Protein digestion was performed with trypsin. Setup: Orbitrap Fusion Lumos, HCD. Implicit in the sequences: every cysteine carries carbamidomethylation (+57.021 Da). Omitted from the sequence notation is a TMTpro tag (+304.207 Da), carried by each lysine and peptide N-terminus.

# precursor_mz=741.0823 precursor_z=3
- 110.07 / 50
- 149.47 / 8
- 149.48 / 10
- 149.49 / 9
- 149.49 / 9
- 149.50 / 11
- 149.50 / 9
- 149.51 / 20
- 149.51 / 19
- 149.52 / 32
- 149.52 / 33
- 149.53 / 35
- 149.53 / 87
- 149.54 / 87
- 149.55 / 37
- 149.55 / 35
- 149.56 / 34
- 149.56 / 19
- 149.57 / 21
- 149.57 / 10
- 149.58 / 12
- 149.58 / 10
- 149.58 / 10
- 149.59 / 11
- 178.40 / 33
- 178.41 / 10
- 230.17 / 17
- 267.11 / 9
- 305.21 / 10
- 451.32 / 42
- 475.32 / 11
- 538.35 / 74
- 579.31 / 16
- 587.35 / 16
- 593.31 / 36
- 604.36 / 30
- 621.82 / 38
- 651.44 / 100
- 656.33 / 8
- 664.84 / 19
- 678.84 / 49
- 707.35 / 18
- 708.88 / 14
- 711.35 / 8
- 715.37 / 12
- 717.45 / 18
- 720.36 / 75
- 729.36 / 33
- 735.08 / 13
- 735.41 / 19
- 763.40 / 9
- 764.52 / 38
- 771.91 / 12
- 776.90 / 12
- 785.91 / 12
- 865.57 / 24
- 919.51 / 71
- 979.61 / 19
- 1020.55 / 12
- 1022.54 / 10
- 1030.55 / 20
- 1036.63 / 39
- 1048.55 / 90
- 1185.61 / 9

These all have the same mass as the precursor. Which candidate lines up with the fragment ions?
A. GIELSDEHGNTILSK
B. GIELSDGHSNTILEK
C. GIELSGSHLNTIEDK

Option A.

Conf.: 99%
Assignments: y1 at 451.32, y2 at 538.35, y3 at 651.44, y4 at 764.52, y5 at 865.57, y6 at 979.61, y7 at 1036.63, y8++ at 587.35, b2 at 475.32, b3 at 604.36, b4 at 717.45, b6 at 919.51, b7 at 1048.55, b8 at 1185.61, b8++ at 593.31, b9++ at 621.82, b10++ at 678.84, b11++ at 729.36, b12++ at 785.91, b11-H2O++ at 720.36, b12-H2O++ at 776.90, a7 at 1020.55, prec-H2O+++ at 735.08, prec-NH3+++ at 735.41, int EH at 267.11, imm H at 110.07, whole tag at 305.21